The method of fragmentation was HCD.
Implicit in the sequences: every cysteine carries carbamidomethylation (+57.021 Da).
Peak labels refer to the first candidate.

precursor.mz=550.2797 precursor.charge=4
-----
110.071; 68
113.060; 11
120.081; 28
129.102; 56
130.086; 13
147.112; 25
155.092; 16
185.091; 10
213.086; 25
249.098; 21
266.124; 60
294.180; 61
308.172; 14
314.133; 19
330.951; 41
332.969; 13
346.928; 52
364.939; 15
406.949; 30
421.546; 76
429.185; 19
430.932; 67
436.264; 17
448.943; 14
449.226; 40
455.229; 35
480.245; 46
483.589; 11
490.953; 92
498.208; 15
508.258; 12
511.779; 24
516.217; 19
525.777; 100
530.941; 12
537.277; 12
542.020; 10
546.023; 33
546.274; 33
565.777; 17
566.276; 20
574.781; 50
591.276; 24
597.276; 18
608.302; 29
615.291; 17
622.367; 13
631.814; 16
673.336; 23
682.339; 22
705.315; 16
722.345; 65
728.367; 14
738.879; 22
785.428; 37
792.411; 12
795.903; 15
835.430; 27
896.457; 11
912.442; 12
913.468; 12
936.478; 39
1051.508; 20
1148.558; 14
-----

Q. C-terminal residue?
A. That is lysine (K).

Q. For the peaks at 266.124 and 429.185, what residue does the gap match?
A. The spacing comes out at 163.061. That corresponds to tyrosine (Y), residue mass 163.063.

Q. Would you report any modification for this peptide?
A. No, there is none to report.

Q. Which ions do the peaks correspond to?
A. 147.112 is y1+ +K | 294.180 is y2+ +F | 480.245 is y4+ +GE | 608.302 is y5+ +Q | 722.345 is y6+ +N | 835.430 is y7+ +L | 936.478 is y8+ +T | 1051.508 is y9+ +D | 1148.558 is y10+ +P | 574.781 is y10++ | 728.367 is y13++ +LGH | 792.411 is y14++ +K | 266.124 is b2+ +HQ | 429.185 is b3+ +Y | 516.217 is b4+ +S | 615.291 is b5+ +V | 525.777 is b9++ | 631.814 is b11++ +PD | 421.546 is b11+++ | 682.339 is b12++ +T | 455.229 is b12+++ | 738.879 is b13++ +L | 795.903 is b14++ +N | 530.941 is b14+++ | 129.102 is y1-H2O+ | 130.086 is y1-NH3+ | 591.276 is y5-NH3+ | 705.315 is y6-NH3+ | 565.777 is y10-H2O++ | 249.098 is b2-NH3+ | 498.208 is b4-H2O+ | 597.276 is b5-H2O+ | 896.457 is b8-NH3+ | 673.336 is b12-H2O++ | 546.023 is precursor-NH3++++ | 185.091 is int. PD-CO | 213.086 is int. PD | 308.172 is int. LGH | 314.133 is int. PDT | 436.264 is int. KLGH | 110.071 is Imm-H | 120.081 is Imm-F | 546.274 is precursor-NH3++++ isotope | 566.276 is y10-H2O++ isotope

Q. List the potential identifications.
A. HQYSVKLGHPDTLNQGEFK (almost certain)